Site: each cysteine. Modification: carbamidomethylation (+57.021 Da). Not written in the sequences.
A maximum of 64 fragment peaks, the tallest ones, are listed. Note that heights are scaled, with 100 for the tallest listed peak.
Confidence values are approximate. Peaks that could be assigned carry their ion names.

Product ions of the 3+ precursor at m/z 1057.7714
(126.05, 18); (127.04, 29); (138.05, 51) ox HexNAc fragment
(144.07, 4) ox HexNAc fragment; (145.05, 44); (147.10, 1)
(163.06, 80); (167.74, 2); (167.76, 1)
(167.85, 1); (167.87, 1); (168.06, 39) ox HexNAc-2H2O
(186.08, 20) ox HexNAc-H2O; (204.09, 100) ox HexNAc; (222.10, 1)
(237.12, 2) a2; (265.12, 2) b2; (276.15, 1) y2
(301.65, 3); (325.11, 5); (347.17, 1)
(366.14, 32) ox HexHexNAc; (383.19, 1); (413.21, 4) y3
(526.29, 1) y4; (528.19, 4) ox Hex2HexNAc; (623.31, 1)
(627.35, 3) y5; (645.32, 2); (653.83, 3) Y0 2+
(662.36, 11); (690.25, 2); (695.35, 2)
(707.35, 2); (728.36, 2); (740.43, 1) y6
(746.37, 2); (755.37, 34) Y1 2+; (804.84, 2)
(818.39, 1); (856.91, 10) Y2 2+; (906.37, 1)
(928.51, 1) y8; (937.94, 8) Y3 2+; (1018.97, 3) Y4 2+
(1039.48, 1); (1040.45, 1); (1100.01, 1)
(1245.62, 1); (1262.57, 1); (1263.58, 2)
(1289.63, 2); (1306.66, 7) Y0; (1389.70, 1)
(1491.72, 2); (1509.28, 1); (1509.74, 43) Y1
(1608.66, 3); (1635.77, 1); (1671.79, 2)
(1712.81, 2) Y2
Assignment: TYN[+1864.6342]TSITIHEK
Certainty: 90%
Modified residues: an N-glycan of composition HexNAc2Hex9 on N3
Monoisotopic mass: 3170.2906 Da
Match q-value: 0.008
From protein: Mucin-2 (Fcgbpl1, E9PVG8)
Location: 1318-1328
Organism: Mus musculus
Observed mass: 3170.292 Da

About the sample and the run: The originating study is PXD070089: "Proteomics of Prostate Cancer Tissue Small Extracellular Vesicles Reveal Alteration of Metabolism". Species of origin: Mus musculus. Sample details: material: prostate tissue small extracellular vesicles; extract: ultracentrifugation with iodixanol density cushion. Protease for the digest: trypsin. The fragmentation method was HCD, and the measurements were made on Q Exactive HF.